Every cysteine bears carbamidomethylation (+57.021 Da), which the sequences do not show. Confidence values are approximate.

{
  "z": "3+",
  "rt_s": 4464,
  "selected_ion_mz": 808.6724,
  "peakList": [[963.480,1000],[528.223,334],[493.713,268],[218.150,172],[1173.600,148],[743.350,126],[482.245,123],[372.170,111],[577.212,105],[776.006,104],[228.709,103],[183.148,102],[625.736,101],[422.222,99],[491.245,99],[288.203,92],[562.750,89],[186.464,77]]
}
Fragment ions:
| m/z | ion |
|---|---|
| 218.150 | y2 |
| 963.480 | y8 |
| 482.245 | y8++ |
| 1173.600 | y10 |
| 422.222 | b4 |
| 491.245 | b5-H3PO4 |
| 372.170 | b7-H3PO4++ |
| 493.713 | b9-H3PO4++ |
| 577.212 | b10-H3PO4++ |
| 625.736 | b11-H3PO4++ |
| 776.006 | parent-H3PO4+++ |
Best match: GRAHS(+79.97)HDQDS(+79.97)PLPYNEEIAK
Conf.: 90%
Lower-ranked matches: none
Molecular formula: C96H148N30O40P2
Calculated mass: 2422.9944 Da
Share of listed intensity explained: 72%
Protein match: WD_REPEATS_REGION domain-containing protein (dyci-1, O45087)
Protein positions: 165-184

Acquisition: This sample is of Caenorhabditis elegans origin. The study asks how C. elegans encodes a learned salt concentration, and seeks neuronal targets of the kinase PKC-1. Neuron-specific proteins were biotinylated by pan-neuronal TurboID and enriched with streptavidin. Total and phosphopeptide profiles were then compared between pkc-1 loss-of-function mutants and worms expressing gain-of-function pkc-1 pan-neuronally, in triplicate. Sample details: material: whole animals, neuronal proteins labelled by TurboID; genotype: pan-neuronal pkc-1(A160E) gain of function; pan-neuronal TurboID; time: young adult; extract: streptavidin-enriched proteins, phosphopeptides. For digestion, trypsin was used. Setup: Q Exactive HF, HCD.